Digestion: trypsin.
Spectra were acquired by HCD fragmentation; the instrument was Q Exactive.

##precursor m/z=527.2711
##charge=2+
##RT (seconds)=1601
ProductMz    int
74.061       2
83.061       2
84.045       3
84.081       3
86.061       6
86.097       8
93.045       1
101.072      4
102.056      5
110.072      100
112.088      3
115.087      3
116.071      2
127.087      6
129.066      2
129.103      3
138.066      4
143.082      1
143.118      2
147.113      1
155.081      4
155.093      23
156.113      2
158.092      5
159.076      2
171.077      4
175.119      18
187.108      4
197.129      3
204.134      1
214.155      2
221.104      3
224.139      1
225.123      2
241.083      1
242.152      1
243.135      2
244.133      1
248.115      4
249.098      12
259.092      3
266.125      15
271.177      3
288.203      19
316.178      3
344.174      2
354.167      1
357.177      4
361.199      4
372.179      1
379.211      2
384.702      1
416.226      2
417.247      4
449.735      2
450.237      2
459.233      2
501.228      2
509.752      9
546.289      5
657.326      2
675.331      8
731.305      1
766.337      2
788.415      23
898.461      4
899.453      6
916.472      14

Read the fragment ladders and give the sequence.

The precursor at m/z 527.2711 with charge 2+ has a neutral mass of 1052.528 Da.

y series from the C-terminal end, starting value H2O + H+ (19.018):
y1 175.119: +156.101 = R
y2 288.203: +113.084 = L/I
y3 417.247: +129.044 = E
y4 546.289: +129.042 = E
y5 675.331: +129.042 = E
y6 788.415: +113.084 = L/I
y7 916.472: +128.057 = Q
From: last y ion; to: whole peptide (MH+); difference: 137.06 = H

The b ladder begins at 1.007 (a proton) and is read from the N-terminus:
b2 266.125: +265.118 = a mass that would fit H + Q
b3 379.211: +113.086 = L/I
b? 766.337: +387.126 = a stretch of undetermined residues
Last b ion to MH+ minus water: 269.19 = a mass that would fit L/I + R

Record: peptide HQLEEELR, matched; mass 1052.525 Da, calculated. Note that the steps do not separate L from I.

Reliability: 99%
Ion assignments: {"110.072": "imm(H)", "788.415": "y6", "288.203": "y2", "175.119": "y1", "266.125": "b2", "916.472": "y7", "249.098": "b2-NH3", "86.097": "imm(L/I)", "675.331": "y5", "899.453": "y7-NH3", "102.056": "imm(E)", "546.289": "y4", "158.092": "y1-NH3", "101.072": "imm(Q)", "417.247": "y3", "898.461": "y7-H2O", "361.199": "b3-H2O", "248.115": "b2-H2O", "84.045": "imm(E-H2O)", "271.177": "y2-NH3", "112.088": "imm(R-NH3)", "259.092": "internal EE", "657.326": "y5-H2O", "450.237": "y7-H2O^2+ iso1", "449.735": "y7-H2O^2+", "766.337": "b6", "225.123": "internal LE-H2O", "214.155": "internal QL-CO", "243.135": "internal LE", "379.211": "b3", "354.167": "internal LEE-H2O", "241.083": "internal EE-H2O", "372.179": "internal LEE", "242.152": "internal QL"}